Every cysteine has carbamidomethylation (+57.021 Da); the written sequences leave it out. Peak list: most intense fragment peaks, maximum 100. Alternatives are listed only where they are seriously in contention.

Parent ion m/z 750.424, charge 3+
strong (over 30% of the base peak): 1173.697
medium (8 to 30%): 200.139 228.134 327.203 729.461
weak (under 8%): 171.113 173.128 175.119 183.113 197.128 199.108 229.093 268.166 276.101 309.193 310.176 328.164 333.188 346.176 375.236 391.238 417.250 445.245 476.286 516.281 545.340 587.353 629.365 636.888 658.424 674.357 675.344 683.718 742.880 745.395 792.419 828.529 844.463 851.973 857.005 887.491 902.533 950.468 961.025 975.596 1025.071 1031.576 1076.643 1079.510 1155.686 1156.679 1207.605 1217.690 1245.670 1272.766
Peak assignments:
| m/z | ion |
|---|---|
| 391.24 | y3 |
| 1217.69 | y10 |
| 851.97 | y15²⁺ |
| 887.49 | y16²⁺ |
| 961.03 | y17²⁺ |
| 1025.07 | y18²⁺ |
| 683.72 | y18³⁺ |
| 476.29 | b4 |
| 183.11 | b2-H2O |
| 173.13 | a2 |
Likeliest peptide: SLKFATEAAITILRIDDMIK (0.90)
Modifications: none
Formula: C101H173N25O30S
Bond coverage: 6 of 19
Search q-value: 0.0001
Protein match: T-complex protein 1 subunit alpha (CCT1, P12613)
Location: 516-535
Species: Drosophila melanogaster
Probable co-eluting peptide: NLVPTFVALGLSLR, charge 2, m/z 750.45; its peaks: y1 175.12, b2 228.13, b3 327.20, y3 375.24, y5 545.34, y6 658.42, y7 729.46, y8 828.53, y9 975.60, y10 1076.64, y11 1173.70, y12 1272.77

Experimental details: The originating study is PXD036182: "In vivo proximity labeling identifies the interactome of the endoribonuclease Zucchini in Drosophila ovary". The sample originates from Drosophila melanogaster. Conditions of this sample: material: ovary; genotype: transgenic Zucchini-TurboID; treatment: bait: Zucchini-TurboID; extract: streptavidin-enriched biotinylated peptides. Protease used: trypsin. How were the spectra acquired? On Orbitrap Eclipse, using HCD.